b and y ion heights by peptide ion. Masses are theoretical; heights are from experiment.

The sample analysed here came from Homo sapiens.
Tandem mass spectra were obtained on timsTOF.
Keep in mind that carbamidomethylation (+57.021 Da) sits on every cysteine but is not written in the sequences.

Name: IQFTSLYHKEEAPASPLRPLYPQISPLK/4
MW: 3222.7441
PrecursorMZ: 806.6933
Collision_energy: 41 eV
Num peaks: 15
242.150 639 b2
357.250 210 y3
389.218 599 b3
444.282 849 y4
557.366 999 y5
577.298 500 b5
761.461 440 y13++
804.977 929 y14++
808.409 400 b14++
889.022 579 y16++
924.541 789 y17++
945.540 979 y8
989.062 370 y18++
1053.583 529 y19++
1186.160 509 y21++

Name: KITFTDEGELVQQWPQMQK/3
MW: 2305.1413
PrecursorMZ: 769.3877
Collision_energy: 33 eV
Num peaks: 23
316.165 563 y5++
343.234 856 b3
406.212 309 y3
446.724 833 b8++
490.302 682 b4
511.245 626 b9++
591.350 531 b5
617.322 317 b11++
631.323 666 y5
736.372 555 y12++
745.380 959 b13++
817.403 428 y6
835.420 674 b7
838.420 611 b14++
858.406 262 y14++
892.441 468 b8
945.461 999 y7
950.976 444 b16++
1021.484 563 b9
1073.520 301 y8
1080.525 848 b18++
1134.568 563 b10
1172.588 246 y9

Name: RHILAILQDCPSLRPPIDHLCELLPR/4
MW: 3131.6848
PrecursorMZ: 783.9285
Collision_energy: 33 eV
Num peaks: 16
385.256 419 y3
473.303 874 b8++
498.340 500 y4
519.282 698 y8++
576.795 419 y9++
591.373 220 b5
627.382 463 y5
704.457 999 b6
817.541 749 b7
864.983 992 y14++
900.497 264 y7
957.025 345 y16++
1037.556 66 y8
1048.575 228 b18++
1060.626 206 b9
1220.657 309 b10

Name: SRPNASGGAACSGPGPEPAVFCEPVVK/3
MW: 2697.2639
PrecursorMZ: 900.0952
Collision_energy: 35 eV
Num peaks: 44
246.181 382 y2
442.302 178 y4
515.230 999 b11++
526.273 465 b5
571.345 363 y5
573.305 401 y10++
587.257 662 b13++
613.305 229 b6
635.783 541 b14++
664.294 439 b15++
670.327 465 b7
686.352 853 y12++
712.820 395 b16++
731.376 414 y6
763.390 350 y14++
777.342 808 b17++
791.900 955 y15++
798.385 426 b9
835.416 592 y16++
861.387 318 b19++
869.422 560 b10
878.444 286 y7
910.921 433 b20++
915.432 955 y17++
977.512 369 y8
984.455 280 b21++
1014.979 223 y20++
1029.453 305 b11
1043.490 630 y21++
1048.550 286 y9
1064.470 496 b22++
1116.485 395 b12
1122.525 490 y23++
1128.992 560 b23++
1145.602 375 y10
1173.507 516 b13
1227.052 445 b25++
1274.645 235 y11
1276.586 585 b26++
1327.581 369 b15
1371.698 484 y12
1428.719 235 y13
1525.772 57 y14
1553.676 159 b17

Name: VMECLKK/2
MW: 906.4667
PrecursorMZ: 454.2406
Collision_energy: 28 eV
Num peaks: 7
360.159 327 b3
388.292 280 y3
520.189 133 b4
548.323 733 y4
677.365 370 y5
761.368 266 b6
808.406 999 y6

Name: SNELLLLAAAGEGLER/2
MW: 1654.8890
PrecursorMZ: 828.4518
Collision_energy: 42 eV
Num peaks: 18
331.125 927 b3
444.209 468 b4
474.267 657 y4
557.293 351 b5
603.310 540 y5
660.331 234 y6
670.377 990 b6
731.368 522 y7
802.405 450 y8
854.498 261 b8
873.442 954 y9
925.535 657 b9
986.527 657 y10
996.572 306 b10
1099.611 711 y11
1182.636 999 b12
1212.695 414 y12
1325.779 450 y13

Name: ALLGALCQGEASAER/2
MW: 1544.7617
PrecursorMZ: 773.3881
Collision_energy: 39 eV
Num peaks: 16
298.213 760 b3
355.234 715 b4
375.199 829 y3
426.271 908 b5
462.231 693 y4
533.268 897 y5
699.386 556 b7
719.332 624 y7
827.444 999 b8
847.390 806 y8
884.466 295 b9
1007.421 942 y9
1120.505 715 y10
1171.578 443 b12
1248.564 114 y12
1361.648 511 y13

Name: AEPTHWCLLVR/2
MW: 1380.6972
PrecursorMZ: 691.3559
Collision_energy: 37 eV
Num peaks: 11
399.187 829 b4
500.355 931 y4
536.246 976 b5
660.386 829 y5
722.326 613 b6
846.465 999 y6
983.524 659 y7
1084.572 375 y8
1108.524 352 b9
1181.625 954 y9
1207.593 125 b10

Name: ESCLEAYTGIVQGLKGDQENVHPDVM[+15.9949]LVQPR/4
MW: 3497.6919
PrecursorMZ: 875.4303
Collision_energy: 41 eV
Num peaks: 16
377.113 999 b3
490.197 254 b4
535.787 729 y9++
604.316 557 y10++
612.383 459 y5
619.239 500 b5
690.276 352 b6
759.418 426 y6
825.414 418 b15++
853.340 336 b7
925.447 516 y16++
975.467 500 b18++
1046.036 508 y18++
1070.566 827 y9
1074.547 524 y19++
1273.163 393 y23++

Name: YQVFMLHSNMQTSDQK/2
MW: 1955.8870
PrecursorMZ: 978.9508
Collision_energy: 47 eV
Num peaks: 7
275.171 477 y2
292.129 921 b2
391.198 999 b3
477.230 389 y4
1038.452 744 y9
1175.511 389 y10
1251.565 355 b10

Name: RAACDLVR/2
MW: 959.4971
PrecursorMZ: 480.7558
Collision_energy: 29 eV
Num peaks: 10
299.183 102 b3
387.271 372 y3
459.213 183 b4
502.298 176 y4
574.240 999 b5
662.329 146 y5
687.324 246 b6
733.366 272 y6
786.393 253 b7
804.403 414 y7

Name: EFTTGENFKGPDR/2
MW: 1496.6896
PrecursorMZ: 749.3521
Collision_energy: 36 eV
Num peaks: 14
378.166 781 b3
387.199 681 y3
444.220 999 y4
572.315 536 y5
719.383 808 y6
779.321 345 b7
833.426 500 y7
926.389 209 b8
962.469 281 y8
1019.490 509 y9
1054.484 327 b9
1120.538 82 y10
1221.586 218 y11
1323.585 254 b12